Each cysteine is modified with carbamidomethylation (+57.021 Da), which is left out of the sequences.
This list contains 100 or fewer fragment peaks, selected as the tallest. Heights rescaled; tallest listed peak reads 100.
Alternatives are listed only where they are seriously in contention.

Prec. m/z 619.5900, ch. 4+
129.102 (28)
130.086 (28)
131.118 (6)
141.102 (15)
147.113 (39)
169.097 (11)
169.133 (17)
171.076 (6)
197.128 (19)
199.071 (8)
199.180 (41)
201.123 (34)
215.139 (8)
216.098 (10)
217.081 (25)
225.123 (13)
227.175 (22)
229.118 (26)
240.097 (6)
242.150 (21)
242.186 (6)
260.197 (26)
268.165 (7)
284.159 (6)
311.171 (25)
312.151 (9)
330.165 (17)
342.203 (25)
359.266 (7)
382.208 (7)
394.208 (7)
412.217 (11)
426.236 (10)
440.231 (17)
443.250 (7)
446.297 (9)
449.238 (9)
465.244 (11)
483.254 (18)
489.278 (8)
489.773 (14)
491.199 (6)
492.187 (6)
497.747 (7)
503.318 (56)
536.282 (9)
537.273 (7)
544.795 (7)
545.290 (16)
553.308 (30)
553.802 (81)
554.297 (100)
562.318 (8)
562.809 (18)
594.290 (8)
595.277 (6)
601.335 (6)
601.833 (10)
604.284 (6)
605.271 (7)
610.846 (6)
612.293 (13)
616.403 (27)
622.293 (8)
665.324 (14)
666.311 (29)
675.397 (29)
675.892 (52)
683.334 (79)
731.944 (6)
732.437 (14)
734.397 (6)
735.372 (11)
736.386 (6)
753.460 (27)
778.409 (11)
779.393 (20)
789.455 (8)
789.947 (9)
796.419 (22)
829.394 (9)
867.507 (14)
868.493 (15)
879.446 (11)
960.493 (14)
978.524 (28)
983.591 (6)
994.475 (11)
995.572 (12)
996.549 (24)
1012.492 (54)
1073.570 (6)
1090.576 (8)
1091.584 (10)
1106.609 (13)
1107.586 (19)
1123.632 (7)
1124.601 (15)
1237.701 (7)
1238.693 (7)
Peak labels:
147.113	y1
260.197	y2
359.266	y3
446.297	y4
503.318	y5
616.403	y6
753.460	y7
867.507	y8
995.572	y9
1124.601	y10
562.809	y10++
1237.701	y11
675.892	y12++
732.437	y13++
789.947	y14++
601.833	y22++++
169.097	b2
268.165	b3
382.208	b4
483.254	b5
554.297	b6
683.334	b7
796.419	b8
1012.492	b10
129.102	y1-H2O
130.086	y1-NH3
242.186	y2-H2O
215.139	y4-NH3++
489.278	y9-H2O++
489.773	y9-NH3++
553.802	y10-H2O++
465.244	b5-H2O
536.282	b6-H2O
537.273	b6-NH3
665.324	b7-H2O
666.311	b7-NH3
778.409	b8-H2O
779.393	b8-NH3
994.475	b10-H2O
141.102	a2
169.133	internal PV-CO
197.128	internal PV
199.071	internal TD-H2O
199.180	internal LL-CO
201.123	internal DL-CO
216.098	internal NT
217.081	internal TD
227.175	internal LL
229.118	internal DL
311.171	internal PVN
330.165	internal LTD
342.203	internal DLL
412.217	internal PVNT
443.250	internal LTDL
Interpretation: APVNTAELTDLLIQ(+0.98)QNHIGSVIK
Reliability: tentative
Alternatives: APVNTAELTDLLIQQ(+0.98)NHIGSVIK [doubtful]; APVNTAELTDLLIQQN(+0.98)HIGSVIK [doubtful]
Species: Homo sapiens

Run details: Sample: Homo sapiens. The proteins had been digested by trypsin. MS2 fragmentation method: HCD.